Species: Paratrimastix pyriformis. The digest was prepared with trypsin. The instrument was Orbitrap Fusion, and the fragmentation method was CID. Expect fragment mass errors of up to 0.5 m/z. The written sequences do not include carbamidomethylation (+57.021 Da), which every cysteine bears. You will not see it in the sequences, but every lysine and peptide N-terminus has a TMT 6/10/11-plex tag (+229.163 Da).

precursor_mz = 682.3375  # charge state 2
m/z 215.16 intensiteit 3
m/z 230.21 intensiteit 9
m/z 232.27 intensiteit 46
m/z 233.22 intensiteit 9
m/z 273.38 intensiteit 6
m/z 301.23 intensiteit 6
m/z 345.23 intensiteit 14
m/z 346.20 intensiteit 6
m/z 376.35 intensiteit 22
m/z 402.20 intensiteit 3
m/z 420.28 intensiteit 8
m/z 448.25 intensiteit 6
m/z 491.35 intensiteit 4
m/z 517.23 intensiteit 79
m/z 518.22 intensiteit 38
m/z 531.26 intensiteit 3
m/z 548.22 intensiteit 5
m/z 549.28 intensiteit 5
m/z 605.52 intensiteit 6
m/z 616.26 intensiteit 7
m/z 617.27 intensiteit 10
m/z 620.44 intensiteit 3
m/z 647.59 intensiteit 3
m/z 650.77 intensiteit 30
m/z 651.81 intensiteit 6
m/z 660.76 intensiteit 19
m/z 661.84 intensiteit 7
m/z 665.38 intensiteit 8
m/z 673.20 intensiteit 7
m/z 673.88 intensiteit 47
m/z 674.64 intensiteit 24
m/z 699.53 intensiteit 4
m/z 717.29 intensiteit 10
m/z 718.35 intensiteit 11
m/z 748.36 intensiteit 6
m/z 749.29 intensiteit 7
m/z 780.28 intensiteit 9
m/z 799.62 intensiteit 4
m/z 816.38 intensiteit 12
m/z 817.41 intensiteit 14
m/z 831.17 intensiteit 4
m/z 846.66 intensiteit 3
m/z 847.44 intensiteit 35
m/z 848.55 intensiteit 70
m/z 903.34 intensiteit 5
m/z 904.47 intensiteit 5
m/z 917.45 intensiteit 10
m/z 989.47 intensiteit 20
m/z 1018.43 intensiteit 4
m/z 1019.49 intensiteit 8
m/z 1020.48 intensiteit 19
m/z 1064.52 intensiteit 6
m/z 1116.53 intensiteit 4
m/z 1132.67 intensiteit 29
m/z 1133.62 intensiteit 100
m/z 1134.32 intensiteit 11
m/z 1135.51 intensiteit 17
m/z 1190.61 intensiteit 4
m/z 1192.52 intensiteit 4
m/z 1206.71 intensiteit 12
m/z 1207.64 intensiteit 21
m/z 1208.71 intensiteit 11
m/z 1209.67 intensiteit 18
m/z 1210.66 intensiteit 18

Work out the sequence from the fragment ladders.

The precursor sits at m/z 682.3375 with charge 2+, so the neutral mass is 1362.660 Da.

The y series goes from the C-terminus, and its starting value is water plus a proton (19.018):
y2 232.27: +213.25 = a gap that could be G + R, or N + V
y? 548.22: +315.95 = a gap that could be C(+57.02) + R
y? 748.36: +200.14 = a gap that could be A + E, or L/I + S, or T + V
y? 847.44: +99.08 = V
y? 1019.49: +172.05 = a gap that could be A + T, or D + G
What remains between the final y ion and the whole peptide (MH+)? 344.18 = D with the terminal +229.16

Series: b; read from: N-terminus; start: a proton (1.007):
b1 345.23: +344.22 = D with the terminal +229.16
b2 402.20: +56.97 = G
b3 517.23: +115.03 = D
b4 616.26: +99.03 = V
b5 717.29: +101.03 = T
b6 816.38: +99.09 = V
b7 903.34: +86.96 = S
b9 1132.67: +229.33 = a gap that could be D + N, or Q + T
Step from the final b ion to the whole peptide (MH+ - H2O): 212.99 = a gap that could be G + R, or N + V

The steps fix DGDVTVS(229.33 Da)(213.25 Da), where a mass stands for residues that they leave open.

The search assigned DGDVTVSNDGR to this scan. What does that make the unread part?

229.33 = ND (calculated 229.070)
213.25 = GR (calculated 213.123)
Calculated mass 1362.658 Da; observed 1362.660 Da.

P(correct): 0.99
Annotation: 517.23: b3, 232.27: y2, 847.44: y8, 1132.67: b9, 989.47: a8, 345.23: b1, 816.38: b6, 717.29: b5, 1019.49: y10, 616.26: b4, 748.36: y7, 548.22: y5, 903.34: b7, 699.53: b5-H2O, 215.16: y2-NH3, 402.20: b2, 531.26: y5-NH3